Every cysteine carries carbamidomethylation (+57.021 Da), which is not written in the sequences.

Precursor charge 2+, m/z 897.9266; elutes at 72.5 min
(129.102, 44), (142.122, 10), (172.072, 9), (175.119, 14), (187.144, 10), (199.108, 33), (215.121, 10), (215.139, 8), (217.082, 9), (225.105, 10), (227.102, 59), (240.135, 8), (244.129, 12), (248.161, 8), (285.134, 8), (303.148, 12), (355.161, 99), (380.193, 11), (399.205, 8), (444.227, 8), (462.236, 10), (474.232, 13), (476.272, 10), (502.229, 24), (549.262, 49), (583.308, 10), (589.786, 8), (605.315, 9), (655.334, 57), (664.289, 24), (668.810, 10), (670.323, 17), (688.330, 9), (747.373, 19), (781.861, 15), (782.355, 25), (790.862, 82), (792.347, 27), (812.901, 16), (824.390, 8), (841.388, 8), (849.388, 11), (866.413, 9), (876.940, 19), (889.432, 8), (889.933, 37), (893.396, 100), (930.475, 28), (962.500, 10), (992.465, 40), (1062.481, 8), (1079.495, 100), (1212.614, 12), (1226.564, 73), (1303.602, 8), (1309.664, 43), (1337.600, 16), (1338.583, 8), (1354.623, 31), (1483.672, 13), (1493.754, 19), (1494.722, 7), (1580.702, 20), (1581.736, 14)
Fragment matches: 175.119 (y1), 549.262 (y5), 664.289 (y6), 792.347 (y7), 893.396 (y8), 992.465 (y9), 1079.495 (y10), 1226.564 (y11), 1354.623 (y12), 1483.672 (y13), 790.862 (y14(2+)), 841.388 (y15(2+)), 215.139 (b2), 1337.600 (y12-17), 668.810 (y12-18(2+)), 781.861 (y14-18(2+)), 782.355 (y14-17(2+)), 187.144 (a2), 199.108 (int. TP), 227.102 (int. PE), 355.161 (int. PEQ), 462.236 (int. QFSV), 502.229 (int. PEQF), 688.330 (int. PEQFSV)
Best hit: LTPEQFSVTQDSGTER
Probability correct: 0.99
PTMs: none | Formula: C75H119N21O30 | Precursor mass error: -2.5 ppm | Neutral mass: 1793.839 Da

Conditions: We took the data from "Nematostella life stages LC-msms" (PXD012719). The sample analysed here came from Nematostella vectensis. The proteins underwent trypsin digestion. Acquired on Q Exactive with HCD.